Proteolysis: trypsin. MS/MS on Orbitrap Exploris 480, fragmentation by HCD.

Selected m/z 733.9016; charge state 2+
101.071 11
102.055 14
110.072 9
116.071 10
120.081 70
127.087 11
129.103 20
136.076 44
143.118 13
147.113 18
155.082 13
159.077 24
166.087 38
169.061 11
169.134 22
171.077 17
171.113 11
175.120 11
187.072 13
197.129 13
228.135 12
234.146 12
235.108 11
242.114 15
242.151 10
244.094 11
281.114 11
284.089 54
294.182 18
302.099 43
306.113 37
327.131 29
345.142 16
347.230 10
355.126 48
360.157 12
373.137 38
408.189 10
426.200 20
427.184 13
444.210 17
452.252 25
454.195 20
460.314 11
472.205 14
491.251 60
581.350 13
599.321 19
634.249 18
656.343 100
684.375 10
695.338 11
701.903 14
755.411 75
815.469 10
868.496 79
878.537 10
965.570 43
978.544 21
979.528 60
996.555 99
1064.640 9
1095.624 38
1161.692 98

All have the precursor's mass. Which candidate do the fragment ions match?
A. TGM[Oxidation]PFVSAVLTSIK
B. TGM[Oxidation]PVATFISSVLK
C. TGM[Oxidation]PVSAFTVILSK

C, i.e. TGM[Oxidation]PVSAFTVILSK.

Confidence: 99%
Fragment annotation:
imm F: 120.081
y1-H2O: 129.103
y1: 147.113
b2: 159.077
y2: 234.146
b3-CH4SO: 242.114
b3: 306.113
y3: 347.230
y4: 460.314
y11 2+: 581.350
prec-CH4SO 2+: 701.903
y8: 878.537
y9: 965.570
y10: 1064.640
y11: 1161.692